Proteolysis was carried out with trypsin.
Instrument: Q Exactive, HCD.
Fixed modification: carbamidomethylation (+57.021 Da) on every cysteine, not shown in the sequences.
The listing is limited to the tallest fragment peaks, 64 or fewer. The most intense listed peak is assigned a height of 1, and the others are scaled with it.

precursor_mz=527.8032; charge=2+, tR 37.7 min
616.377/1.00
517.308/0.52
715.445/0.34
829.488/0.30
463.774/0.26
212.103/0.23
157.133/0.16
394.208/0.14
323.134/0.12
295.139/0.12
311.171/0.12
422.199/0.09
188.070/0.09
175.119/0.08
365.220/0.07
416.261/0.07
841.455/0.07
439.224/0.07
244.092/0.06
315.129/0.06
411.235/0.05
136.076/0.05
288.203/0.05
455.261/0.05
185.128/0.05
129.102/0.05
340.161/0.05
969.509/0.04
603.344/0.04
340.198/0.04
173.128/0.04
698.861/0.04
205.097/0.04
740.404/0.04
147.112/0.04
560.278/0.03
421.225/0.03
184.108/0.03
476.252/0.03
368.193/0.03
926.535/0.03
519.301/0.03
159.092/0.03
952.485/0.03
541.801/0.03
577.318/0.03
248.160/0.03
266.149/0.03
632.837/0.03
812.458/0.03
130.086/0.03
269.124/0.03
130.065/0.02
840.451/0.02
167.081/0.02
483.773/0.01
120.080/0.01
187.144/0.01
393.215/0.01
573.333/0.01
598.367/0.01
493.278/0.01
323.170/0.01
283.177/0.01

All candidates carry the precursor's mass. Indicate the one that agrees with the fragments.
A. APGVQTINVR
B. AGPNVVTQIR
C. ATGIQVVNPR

B, i.e. AGPNVVTQIR.

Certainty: 99%
Fragment assignments: y1 at 175.119, int(PN-CO) at 184.108, int(PN) at 212.103, int(GPN) at 269.124, y2 at 288.203, int(PNV) at 311.171, b4-NH3 at 323.134, b4 at 340.161, int(GPNV) at 368.193, a5 at 411.235, y3 at 416.261, b5-NH3 at 422.199, b5 at 439.224, y8-NH3++ at 455.261, y8++ at 463.774, y9-NH3++ at 483.773, y4 at 517.308, y5-H2O at 598.367, y5 at 616.377, y6 at 715.445, y7-NH3 at 812.458, y7 at 829.488, y8 at 926.535